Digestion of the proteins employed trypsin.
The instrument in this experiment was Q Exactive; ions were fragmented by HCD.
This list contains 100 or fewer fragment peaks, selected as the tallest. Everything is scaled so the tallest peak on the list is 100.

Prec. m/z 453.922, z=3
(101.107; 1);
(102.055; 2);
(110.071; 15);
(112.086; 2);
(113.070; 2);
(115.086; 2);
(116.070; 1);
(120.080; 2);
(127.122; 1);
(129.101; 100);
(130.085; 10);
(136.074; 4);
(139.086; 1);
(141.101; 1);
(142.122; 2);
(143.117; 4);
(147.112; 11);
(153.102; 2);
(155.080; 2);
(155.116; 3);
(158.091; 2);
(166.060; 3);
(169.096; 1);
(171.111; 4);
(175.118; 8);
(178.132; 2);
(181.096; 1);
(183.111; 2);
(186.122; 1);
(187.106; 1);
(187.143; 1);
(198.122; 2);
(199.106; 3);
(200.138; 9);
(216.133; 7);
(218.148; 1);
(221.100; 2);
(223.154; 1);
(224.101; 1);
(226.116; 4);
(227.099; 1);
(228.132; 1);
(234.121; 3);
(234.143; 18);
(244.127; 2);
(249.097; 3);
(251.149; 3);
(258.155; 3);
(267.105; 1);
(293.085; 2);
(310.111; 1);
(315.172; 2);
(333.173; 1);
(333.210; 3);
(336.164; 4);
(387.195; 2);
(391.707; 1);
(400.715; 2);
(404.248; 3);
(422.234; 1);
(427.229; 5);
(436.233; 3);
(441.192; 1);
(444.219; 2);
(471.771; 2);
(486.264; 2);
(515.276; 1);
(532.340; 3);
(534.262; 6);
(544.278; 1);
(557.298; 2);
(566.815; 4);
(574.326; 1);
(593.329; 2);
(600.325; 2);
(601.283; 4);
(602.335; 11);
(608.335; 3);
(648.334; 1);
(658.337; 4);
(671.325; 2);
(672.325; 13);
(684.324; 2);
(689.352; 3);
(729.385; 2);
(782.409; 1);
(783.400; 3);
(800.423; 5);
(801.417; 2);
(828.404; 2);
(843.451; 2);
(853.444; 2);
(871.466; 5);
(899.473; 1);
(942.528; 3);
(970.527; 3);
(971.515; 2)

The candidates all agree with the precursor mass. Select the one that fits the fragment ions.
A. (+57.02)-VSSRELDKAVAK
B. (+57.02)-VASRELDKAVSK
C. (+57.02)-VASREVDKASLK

B, that is, (+57.02)-VASRELDKAVSK. Matched fragment ions of the b and y series: 5 for A, 8 for B and 5 for C.

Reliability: 85%
Peak identities: {"129.101": "a1", "234.143": "y2", "147.112": "y1", "602.335": "y11++", "130.085": "y1-NH3", "200.138": "a2", "216.133": "y2-H2O", "143.117": "internal AV-CO", "566.815": "y10++", "171.111": "internal AV", "333.210": "y3", "404.248": "y4", "532.340": "y5", "112.086": "imm R-NH3", "593.329": "y11-H2O++", "102.055": "imm E", "444.219": "internal ASRE", "244.127": "internal DK", "486.264": "internal SREL", "228.132": "b2", "101.107": "imm K", "169.096": "internal VS-H2O", "187.106": "internal VS"}